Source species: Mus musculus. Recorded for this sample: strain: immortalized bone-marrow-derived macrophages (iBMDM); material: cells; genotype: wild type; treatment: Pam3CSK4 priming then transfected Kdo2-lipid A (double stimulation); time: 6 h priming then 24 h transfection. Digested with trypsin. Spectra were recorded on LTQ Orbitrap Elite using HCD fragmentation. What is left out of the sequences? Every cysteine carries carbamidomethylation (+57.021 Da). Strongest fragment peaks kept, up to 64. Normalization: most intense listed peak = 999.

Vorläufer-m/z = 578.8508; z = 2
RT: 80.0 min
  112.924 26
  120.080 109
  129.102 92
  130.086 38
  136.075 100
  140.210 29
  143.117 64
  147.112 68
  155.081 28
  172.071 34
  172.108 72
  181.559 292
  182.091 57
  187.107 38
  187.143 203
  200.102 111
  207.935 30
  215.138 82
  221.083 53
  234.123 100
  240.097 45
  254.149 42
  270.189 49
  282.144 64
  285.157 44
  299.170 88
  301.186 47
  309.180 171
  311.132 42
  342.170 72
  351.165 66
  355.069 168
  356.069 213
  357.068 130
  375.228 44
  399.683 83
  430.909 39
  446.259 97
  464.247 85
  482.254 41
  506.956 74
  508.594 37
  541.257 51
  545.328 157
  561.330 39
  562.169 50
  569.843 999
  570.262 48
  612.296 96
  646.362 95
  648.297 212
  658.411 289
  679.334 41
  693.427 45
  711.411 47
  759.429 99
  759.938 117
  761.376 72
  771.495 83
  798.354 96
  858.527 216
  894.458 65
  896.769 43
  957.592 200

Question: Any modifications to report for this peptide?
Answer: Negative.

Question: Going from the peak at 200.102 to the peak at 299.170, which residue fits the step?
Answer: The two peaks differ by 99.068; this matches valine (V), residue mass 99.068.

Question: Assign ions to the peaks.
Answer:
129.102: y1-18
130.086: y1-17
147.112: y1
172.108: a2
182.091: b2-18
187.107: int. VS
200.102: b2
282.144: b3-17
299.170: b3
446.259: y4
482.254: b5-17
545.328: y5
569.843: parent-18^2
658.411: y6
693.427: b7-18
771.495: y7
858.527: y8
957.592: y9

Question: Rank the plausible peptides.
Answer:
* QAVSLIVAVEK - confident

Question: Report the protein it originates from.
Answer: Interleukin-1 beta (Il1b, P10749), residues 62 to 72.

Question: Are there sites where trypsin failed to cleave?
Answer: No.

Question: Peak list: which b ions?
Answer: b2 and b3.

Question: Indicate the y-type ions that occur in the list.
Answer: y1, y4, y5, y6, y7, y8 and y9.